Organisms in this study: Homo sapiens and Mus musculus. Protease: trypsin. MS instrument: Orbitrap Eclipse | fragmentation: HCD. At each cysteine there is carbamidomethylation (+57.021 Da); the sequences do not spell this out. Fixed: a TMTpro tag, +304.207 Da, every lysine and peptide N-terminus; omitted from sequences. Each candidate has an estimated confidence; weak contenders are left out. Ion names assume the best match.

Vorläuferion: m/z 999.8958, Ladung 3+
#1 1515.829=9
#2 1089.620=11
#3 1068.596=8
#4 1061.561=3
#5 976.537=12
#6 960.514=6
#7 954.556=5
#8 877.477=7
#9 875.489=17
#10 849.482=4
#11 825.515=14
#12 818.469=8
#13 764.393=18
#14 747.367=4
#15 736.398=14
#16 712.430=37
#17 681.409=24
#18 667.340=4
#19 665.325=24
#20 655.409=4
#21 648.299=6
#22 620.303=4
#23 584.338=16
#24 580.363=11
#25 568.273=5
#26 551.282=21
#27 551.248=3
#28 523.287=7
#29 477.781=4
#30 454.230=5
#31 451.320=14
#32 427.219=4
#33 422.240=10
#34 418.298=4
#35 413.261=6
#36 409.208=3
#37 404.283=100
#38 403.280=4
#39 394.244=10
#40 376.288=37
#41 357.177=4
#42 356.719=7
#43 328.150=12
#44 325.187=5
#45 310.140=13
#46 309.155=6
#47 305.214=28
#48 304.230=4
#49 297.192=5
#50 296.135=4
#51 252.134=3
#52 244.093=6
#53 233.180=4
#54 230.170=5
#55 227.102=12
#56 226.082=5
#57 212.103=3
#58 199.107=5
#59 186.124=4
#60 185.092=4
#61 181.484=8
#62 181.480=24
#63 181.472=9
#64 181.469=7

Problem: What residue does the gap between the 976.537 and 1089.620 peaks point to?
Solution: Delta = 113.083; match: leucine or isoleucine (L/I) (residue mass 113.084).

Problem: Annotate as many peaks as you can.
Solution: 451.32 = y1; 580.36 = y2; 681.41 = y3; 818.47 = y4; 875.49 = y5; 976.54 = y6; 1089.62 = y7; 1515.83 = y11; 404.28 = b1; 655.41 = b4; 712.43 = b5; 825.52 = b6; 954.56 = b7; 1068.60 = b8; 376.29 = a1; 199.11 = internal TP; 212.10 = internal PGG; 226.08 = internal EN-H2O; 227.10 = internal PE; 244.09 = internal EN; 252.13 = internal PPG; 296.14 = internal TGH; 309.16 = internal PPGG; 310.14 = internal TPE-H2O; 325.19 = internal PGGL; 328.15 = internal TPE; 357.18 = internal LEN; 422.24 = internal PPGGL; 427.22 = internal PETV; 454.23 = internal PGGLE; 551.28 = internal PPGGLE; 568.27 = internal PGGLEN; 305.21 = cleaved tag

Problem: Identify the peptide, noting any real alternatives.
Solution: VPPGGLENVLTTPETVLTGHTEK, probability 99%

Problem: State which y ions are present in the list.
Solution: y1, y2, y3, y4, y5, y6, y7 and y11.